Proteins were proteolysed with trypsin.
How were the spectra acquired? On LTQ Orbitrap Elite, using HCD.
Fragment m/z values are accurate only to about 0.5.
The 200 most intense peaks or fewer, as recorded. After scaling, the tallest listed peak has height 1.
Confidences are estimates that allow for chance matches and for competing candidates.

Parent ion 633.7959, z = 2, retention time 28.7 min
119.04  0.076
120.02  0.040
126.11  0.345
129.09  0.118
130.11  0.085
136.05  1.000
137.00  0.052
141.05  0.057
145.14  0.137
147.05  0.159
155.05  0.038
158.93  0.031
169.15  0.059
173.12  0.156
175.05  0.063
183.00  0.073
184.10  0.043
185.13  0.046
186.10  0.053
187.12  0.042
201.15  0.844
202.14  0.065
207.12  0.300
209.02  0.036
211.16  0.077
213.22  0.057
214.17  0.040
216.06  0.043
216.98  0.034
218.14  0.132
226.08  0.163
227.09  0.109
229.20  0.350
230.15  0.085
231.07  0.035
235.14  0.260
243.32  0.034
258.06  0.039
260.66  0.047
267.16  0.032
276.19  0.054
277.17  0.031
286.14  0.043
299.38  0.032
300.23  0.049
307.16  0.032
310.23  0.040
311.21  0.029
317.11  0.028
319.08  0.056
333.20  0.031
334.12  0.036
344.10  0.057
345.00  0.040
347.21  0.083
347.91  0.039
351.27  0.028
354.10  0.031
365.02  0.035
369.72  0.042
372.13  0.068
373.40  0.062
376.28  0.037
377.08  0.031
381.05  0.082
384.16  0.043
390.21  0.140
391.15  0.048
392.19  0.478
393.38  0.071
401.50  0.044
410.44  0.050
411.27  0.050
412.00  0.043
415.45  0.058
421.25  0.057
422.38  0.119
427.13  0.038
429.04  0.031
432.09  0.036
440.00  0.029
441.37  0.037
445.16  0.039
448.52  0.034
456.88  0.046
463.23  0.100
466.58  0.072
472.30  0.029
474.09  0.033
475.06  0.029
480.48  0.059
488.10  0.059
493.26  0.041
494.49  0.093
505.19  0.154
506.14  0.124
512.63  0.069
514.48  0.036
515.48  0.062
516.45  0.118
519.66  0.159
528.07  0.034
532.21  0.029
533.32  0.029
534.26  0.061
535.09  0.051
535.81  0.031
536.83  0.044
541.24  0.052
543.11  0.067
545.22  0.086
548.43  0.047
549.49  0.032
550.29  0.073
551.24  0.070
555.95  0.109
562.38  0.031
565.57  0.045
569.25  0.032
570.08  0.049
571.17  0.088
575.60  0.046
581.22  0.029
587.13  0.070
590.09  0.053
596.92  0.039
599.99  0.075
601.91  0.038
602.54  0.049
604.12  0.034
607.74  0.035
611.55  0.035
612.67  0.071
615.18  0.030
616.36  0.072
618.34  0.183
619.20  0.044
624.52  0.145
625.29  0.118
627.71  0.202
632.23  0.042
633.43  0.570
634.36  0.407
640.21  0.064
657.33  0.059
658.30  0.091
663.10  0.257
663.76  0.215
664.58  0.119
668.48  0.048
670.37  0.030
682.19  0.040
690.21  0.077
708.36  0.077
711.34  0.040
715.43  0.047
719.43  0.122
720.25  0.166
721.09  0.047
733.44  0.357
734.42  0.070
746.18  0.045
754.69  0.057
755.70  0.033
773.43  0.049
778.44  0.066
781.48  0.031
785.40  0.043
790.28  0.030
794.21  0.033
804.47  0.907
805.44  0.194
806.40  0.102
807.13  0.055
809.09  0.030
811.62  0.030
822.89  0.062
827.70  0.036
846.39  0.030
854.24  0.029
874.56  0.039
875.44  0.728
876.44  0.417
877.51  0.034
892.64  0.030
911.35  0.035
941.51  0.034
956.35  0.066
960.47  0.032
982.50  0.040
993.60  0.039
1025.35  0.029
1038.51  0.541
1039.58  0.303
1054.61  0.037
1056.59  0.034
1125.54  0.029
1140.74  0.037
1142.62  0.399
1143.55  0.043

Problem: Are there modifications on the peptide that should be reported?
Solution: No, none.

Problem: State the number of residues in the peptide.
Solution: A total of 12 residues.

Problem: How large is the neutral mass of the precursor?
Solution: Taking the proton mass 1.00728 off the m/z and then multiplying by 2 gives 1265.577 Da.

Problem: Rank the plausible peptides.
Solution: DLYAADLDGDAK (0.99)

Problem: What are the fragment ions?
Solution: y1 147.05 | y2 218.14 | y3 333.20 | y4 390.21 | y5 505.19 | y6 618.34 | y7 733.44 | y8 804.47 | y9 875.44 | y10 1038.51 | b2 229.20 | b3 392.19 | b4 463.23 | b5 534.26 | y1-18 129.09 | b2-18 211.16 | a2 201.15 | imm(Y) 136.05 | y4 iso1 391.15 | b3 iso1 393.38 | y6 iso1 619.20 | y8 iso1 805.44 | y9 iso1 876.44 | y10 iso1 1039.58

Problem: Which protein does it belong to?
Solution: cellulase (Ccel_2395, B8I5J2, Ruminiclostridium cellulolyticum), residues 76 to 87.

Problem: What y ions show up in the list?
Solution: y1, y2, y3, y4, y5, y6, y7, y8, y9 and y10.

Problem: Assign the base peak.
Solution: Ion imm(Y) is the peak at m/z 136.05: the immonium ion of tyrosine.

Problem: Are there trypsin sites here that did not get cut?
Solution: Zero.